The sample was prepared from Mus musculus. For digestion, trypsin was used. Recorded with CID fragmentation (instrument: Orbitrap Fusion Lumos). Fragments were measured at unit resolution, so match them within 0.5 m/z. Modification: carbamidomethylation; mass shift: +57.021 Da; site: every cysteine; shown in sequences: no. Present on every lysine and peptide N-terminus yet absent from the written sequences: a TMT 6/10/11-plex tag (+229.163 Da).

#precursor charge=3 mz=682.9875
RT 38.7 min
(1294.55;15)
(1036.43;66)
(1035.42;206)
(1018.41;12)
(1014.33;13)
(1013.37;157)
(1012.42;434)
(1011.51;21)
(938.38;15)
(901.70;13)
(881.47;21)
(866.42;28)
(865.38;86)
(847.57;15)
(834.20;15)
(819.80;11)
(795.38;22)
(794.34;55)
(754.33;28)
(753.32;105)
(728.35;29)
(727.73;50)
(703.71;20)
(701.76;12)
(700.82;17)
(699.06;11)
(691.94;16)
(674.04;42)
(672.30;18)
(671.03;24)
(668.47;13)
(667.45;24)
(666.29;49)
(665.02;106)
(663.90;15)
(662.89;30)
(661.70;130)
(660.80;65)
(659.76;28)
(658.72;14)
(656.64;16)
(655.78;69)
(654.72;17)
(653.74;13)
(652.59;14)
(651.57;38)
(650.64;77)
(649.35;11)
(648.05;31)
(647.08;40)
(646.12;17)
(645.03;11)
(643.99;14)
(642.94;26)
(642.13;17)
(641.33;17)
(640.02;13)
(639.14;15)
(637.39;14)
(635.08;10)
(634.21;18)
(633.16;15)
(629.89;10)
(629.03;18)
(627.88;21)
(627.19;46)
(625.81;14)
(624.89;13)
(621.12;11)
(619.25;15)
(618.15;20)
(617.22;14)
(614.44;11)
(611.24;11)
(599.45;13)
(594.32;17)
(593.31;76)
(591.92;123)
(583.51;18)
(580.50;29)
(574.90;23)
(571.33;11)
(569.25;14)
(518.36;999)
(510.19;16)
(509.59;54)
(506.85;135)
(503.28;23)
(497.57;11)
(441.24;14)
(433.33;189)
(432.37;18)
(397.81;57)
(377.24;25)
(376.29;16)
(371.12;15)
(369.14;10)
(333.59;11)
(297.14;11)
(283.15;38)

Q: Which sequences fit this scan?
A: GSEYQAM(ox)PGQCCGK (secure)

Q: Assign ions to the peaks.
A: y2 = 433.33, y3 = 593.31, y4 = 753.32, y4²⁺ = 377.24, y5 = 881.47, y7 = 1035.42, y7²⁺ = 518.36, y8²⁺ = 591.92, y9²⁺ = 627.19, b3 = 503.28, b4 = 666.29, b5 = 794.34, b6 = 865.38, b7 = 1012.42, b7²⁺ = 506.85, b11²⁺ = 727.73, b9-H2O²⁺ = 574.90, y3 13C = 594.32, b4 13C = 667.45, y4 13C = 754.33, b5 13C = 795.38, b6 13C = 866.42, b7 13C = 1013.37, y7 13C = 1036.43